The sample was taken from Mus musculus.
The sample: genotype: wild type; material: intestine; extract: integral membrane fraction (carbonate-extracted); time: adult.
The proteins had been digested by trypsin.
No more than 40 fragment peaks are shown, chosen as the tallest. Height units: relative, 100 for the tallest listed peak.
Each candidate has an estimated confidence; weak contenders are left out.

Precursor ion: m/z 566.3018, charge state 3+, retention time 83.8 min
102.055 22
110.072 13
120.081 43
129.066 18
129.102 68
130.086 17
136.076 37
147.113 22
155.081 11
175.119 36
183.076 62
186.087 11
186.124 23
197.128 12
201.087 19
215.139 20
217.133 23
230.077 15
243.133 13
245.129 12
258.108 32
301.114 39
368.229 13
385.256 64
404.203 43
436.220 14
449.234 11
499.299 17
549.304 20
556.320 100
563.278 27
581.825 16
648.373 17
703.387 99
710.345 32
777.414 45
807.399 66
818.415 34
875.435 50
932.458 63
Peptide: YSK[Carbamidomethyl]IVEIPFNSTNK - tentative, 55% / [Carbamidomethyl]-YSKIVEIPFNSTNK - doubtful, 15%
Neutral mass: 1695.884 Da
Identified fragments for the leading candidate: E immonium (102.055); F immonium (120.081); y1-H2O (129.102); y1-NH3 (130.086); Y immonium (136.076); y1 (147.113); y7 2+ (404.203); b3 (436.220); y4 (449.234); b4 (549.304); y5 (563.278); b5 (648.373); y6 (710.345); b6 (777.414); y7 (807.399)